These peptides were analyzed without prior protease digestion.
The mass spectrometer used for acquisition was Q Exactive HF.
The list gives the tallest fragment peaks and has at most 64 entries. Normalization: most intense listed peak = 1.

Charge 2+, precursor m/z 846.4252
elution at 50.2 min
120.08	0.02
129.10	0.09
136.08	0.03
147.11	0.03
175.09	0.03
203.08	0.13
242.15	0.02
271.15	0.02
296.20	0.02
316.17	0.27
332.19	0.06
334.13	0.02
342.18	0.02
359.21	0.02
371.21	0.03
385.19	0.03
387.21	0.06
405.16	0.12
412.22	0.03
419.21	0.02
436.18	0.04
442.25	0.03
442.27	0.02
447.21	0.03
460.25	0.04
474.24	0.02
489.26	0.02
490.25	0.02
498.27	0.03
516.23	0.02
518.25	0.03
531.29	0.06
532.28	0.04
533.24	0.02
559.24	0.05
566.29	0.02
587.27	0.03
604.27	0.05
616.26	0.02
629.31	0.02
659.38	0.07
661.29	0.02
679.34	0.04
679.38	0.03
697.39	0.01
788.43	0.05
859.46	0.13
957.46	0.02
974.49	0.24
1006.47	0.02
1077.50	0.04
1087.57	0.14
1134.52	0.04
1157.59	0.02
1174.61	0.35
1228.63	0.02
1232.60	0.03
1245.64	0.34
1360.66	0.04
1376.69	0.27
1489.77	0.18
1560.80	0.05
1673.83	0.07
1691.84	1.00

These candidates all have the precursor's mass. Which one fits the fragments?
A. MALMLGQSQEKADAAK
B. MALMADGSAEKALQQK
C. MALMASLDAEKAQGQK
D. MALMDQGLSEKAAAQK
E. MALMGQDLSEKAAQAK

C

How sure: almost certain, 99%
Fragment ions: 129.10 y1-H2O; 147.11 y1; 175.09 a2; 203.08 b2; 316.17 b3; 332.19 y3; 387.21 internal ALMA; 419.21 a4; 447.21 b4; 460.25 y4; 490.25 a5; 518.25 b5; 531.29 y5; 587.27 b6-H2O; 659.38 y6; 788.43 y7; 859.46 y8; 957.46 y9-NH3; 974.49 y9; 1087.57 y10; 1157.59 y11-NH3; 1174.61 y11; 1228.63 y12-NH3; 1232.60 b12; 1245.64 y12; 1360.66 b13; 1376.69 y13; 1489.77 y14; 1560.80 y15; 1691.84 parent